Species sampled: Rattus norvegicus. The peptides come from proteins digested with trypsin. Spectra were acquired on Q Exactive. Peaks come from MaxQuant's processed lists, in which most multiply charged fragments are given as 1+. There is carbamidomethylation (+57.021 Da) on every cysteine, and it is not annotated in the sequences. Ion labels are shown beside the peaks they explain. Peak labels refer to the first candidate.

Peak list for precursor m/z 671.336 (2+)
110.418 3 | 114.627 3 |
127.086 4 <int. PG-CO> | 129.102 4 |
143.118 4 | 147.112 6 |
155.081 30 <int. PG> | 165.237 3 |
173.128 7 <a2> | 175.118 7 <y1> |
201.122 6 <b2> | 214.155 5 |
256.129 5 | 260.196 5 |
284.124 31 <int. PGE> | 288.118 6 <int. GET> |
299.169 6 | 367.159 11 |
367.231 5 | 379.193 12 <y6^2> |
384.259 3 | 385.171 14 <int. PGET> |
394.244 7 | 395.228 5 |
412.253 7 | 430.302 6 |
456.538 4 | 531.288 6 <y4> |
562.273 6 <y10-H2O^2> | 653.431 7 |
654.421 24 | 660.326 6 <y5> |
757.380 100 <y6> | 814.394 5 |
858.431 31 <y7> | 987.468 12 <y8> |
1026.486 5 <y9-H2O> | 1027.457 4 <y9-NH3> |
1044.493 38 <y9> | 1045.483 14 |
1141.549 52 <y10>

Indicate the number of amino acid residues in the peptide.
Peptide length = 12 residues.

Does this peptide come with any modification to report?
No, none.

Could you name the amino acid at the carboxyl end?
R (arginine).

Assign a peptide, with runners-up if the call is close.
LSPGETPEENLR
Reliability: confident, 99%

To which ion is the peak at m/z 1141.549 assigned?
m/z 1141.549 corresponds to y10, i.e. the last 10 residues (PGETPEENLR), charge 1+.

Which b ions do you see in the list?
b2.